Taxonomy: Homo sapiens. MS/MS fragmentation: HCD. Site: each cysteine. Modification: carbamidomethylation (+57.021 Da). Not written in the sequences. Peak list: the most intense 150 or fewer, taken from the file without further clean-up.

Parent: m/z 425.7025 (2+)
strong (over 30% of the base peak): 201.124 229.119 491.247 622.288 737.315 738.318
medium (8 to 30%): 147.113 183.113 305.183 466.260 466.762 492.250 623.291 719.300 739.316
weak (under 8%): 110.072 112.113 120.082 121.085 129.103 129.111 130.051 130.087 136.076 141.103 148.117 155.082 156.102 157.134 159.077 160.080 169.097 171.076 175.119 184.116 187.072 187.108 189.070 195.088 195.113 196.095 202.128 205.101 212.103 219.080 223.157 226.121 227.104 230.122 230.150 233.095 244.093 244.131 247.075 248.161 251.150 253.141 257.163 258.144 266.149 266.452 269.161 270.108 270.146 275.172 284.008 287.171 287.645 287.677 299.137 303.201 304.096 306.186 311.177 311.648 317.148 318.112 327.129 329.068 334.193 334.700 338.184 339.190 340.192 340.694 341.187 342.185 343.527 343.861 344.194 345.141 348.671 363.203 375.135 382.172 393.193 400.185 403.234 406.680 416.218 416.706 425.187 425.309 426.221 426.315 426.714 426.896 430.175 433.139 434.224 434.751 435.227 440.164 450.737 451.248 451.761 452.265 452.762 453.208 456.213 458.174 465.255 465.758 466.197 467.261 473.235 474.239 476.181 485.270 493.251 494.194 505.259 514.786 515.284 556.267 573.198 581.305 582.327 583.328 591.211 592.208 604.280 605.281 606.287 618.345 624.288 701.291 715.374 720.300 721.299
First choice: LDMGEGTK 99%
Modifications: none
Monoisotopic mass: 849.3902 Da
Precursor mass error: +0.3 ppm
Share of listed intensity explained: 76%
Bonds covered: 7 of 7
Protein: B-cell antigen receptor complex-associated protein alpha chain (CD79A, P11912)
Species: Homo sapiens
Measured neutral mass: 849.390 Da
Stretches of unproven order: none
Matched peaks: 129.103 is y1-H2O; 130.087 is y1-NH3; 147.113 is y1; 148.117 is y1+i; 159.077 is int(GT); 187.072 is int(GE); 189.070 is int(MG); 201.124 is a2; 202.128 is a2+i; 219.080 is int(DM-CO); 229.119 is b2; 230.122 is b2+i; 230.150 is y2-H2O; 244.093 is int(GEG); 247.075 is int(DM); 248.161 is y2; 287.171 is y3-H2O; 304.096 is int(DMG); 305.183 is y3; 306.186 is y3+i; 311.648 is y6(2+); 318.112 is int(MGE); 345.141 is int(GEGT); 375.135 is int(MGEG); 416.218 is y4-H2O; 433.139 is int(DMGE); 434.224 is y4; 435.227 is y4+i; 473.235 is y5-H2O; 474.239 is y5-H2O+i; 491.247 is y5; 492.250 is y5+i; 493.251 is y5+2i; 604.280 is y6-H2O; 605.281 is y6-H2O+i; 606.287 is y6-H2O+2i; 622.288 is y6; 623.291 is y6+i; 624.288 is y6+2i; 719.300 is y7-H2O; 720.300 is y7-H2O+i; 721.299 is y7-H2O+2i; 737.315 is y7; 738.318 is y7+i; 739.316 is y7+2i